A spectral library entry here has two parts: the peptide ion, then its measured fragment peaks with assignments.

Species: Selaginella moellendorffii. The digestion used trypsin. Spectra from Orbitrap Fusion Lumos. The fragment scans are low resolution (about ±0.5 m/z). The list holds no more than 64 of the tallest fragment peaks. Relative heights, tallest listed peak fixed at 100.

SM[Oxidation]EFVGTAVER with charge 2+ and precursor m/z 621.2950
235.1 7 "b2"
244.2 5
304.3 5 "y2"
364.2 8 "b3"
403.4 8 "y3"
474.4 13 "y4"
475.3 5 "y4 isotope"
483.4 6 "a4"
493.3 6 "b4-H2O"
511.3 25 "b4"
512.4 7 "b4 isotope"
536.0 6
574.6 7
575.5 10 "y5"
576.6 5 "y5 isotope"
578.3 11
579.1 5
580.3 7
582.4 9 "a5"
588.6 6
589.4 13
590.0 10
591.0 6
592.4 15 "b5-H2O"
599.9 8
602.8 6
603.5 18
604.5 10
605.7 6
606.5 5
607.7 6
608.9 12
609.6 13
610.4 49 "b5"
611.6 42
612.6 67 "precursor-H2O^2+"
613.5 6
614.6 12 "y6-H2O"
632.4 100 "y6"
633.4 25 "y6 isotope"
731.6 49 "y7"
732.6 12 "y7 isotope"
750.6 6 "b7-H2O"
768.6 10 "b7"
772.9 6
780.8 5
821.6 7
826.8 5
832.0 16
832.7 11
839.5 7 "b8"
857.4 9
858.1 6
865.9 8
866.7 17
867.6 5
878.7 23 "y8"
879.6 11 "y8 isotope"
920.8 5
938.6 5 "b9"
989.7 6 "y9-H2O"
990.7 6
1007.7 38 "y9"
1008.8 21 "y9 isotope"
Certainty: firm

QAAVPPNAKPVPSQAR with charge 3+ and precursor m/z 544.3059
324.5 1
325.3 7
326.3 1
343.3 2
352.3 7
353.2 8 "b4-NH3"
354.2 1 "b4-NH3 isotope"
421.6 25 "y12^3+"
458.2 1
486.3 2
487.4 2
498.2 2
499.0 1
507.7 2
508.5 6
509.5 3
512.7 2
514.4 2
518.5 2
519.4 1
524.2 1
526.2 2
527.0 3
528.8 2
529.7 2
531.7 4
532.7 8
533.5 2
534.7 4
535.7 9
536.4 4
538.5 100 "precursor-H2O^3+"
539.5 2
558.5 4
583.2 2
592.2 2
607.6 1
613.9 2
617.6 2
631.7 100 "y12^2+"
632.6 20
633.6 1
642.7 2
661.6 2
678.2 2
681.3 6
682.1 2
702.1 3
704.7 2
705.6 2
707.9 4
708.6 3
716.8 16 "y14^2+"
717.6 5
731.5 5
732.6 3
734.8 1
742.8 2
752.0 2
753.3 1
754.6 15 "y7"
755.6 9 "y7 isotope"
756.6 4
786.7 1
Certainty: firm

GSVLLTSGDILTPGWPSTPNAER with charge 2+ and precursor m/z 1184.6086
586.5 5 "y5"
830.7 2 "b9"
871.7 70 "y8"
872.6 25 "y8 isotope"
873.7 3
907.7 2
925.8 7 "b10-H2O"
943.7 8 "b10"
1020.9 3
1026.9 2
1038.8 10 "b11-H2O"
1039.9 4
1044.9 4
1056.9 12 "b11"
1057.8 6 "y9"
1058.8 3 "y9 isotope"
1063.5 2 "y20^2+"
1111.8 2
1112.8 2 "y21^2+"
1113.8 2
1114.8 4 "y10"
1115.8 3 "y10 isotope"
1121.8 7
1122.9 3
1129.9 2 "a12"
1130.9 2
1138.8 2
1139.9 27 "b12-H2O"
1140.9 15 "b12-H2O isotope"
1142.1 3
1143.3 2
1144.7 3
1145.7 4
1146.6 2
1149.0 2
1154.3 2
1157.9 34 "b12"
1158.9 13 "b12 isotope"
1159.8 4
1162.0 3
1167.1 8
1168.1 3
1211.9 100 "y11"
1212.9 59 "y11 isotope"
1213.9 8
1276.3 2
1312.9 30 "y12"
1313.9 15 "y12 isotope"
1314.9 3
1328.5 2
1426.0 13 "y13"
1427.0 8 "y13 isotope"
1428.0 2
1480.1 12 "b15-H2O"
1481.1 9 "b15-H2O isotope"
1498.1 32 "b15"
1499.1 23 "b15 isotope"
1500.1 6
1539.0 3 "y14"
1711.3 2
1783.3 4 "b18"
1784.3 4 "b18 isotope"
1799.3 2
1899.2 3 "y18"
Certainty: firm

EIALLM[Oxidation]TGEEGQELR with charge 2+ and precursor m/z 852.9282
602.5 36 "y5"
669.6 20 "b6-H2O"
687.6 25 "b6"
696.6 28 "y12^2+"
723.3 26
731.7 74 "y6"
732.6 28 "y6 isotope"
759.3 67
760.3 18
770.0 16
770.6 19 "b7-H2O"
777.8 20
788.7 22 "b7"
803.1 18
809.8 18
812.1 32
812.9 27
817.9 17
820.2 23
821.2 26
822.1 22
823.1 24
823.8 16
825.5 15
826.3 34
827.5 25
828.5 19
829.7 19
831.1 18
832.1 32
833.0 20
834.9 100
835.7 52
836.7 20
837.8 18
838.8 22
840.1 38
841.4 51
842.2 30
843.3 47
844.0 28
882.4 25
917.7 76 "y8"
918.7 21 "y8 isotope"
926.8 15
947.3 17
974.7 15 "b9"
981.6 17
983.6 16
984.8 16
1000.8 15
1018.7 77 "y9"
1019.8 18 "y9 isotope"
1027.0 16
1063.9 37
1103.8 19 "b10"
1148.8 16
1150.9 39
1152.0 19
1165.8 96 "y10"
1166.7 32 "y10 isotope"
1250.0 25
1278.9 67 "y11"
1279.9 19 "y11 isotope"
Certainty: firm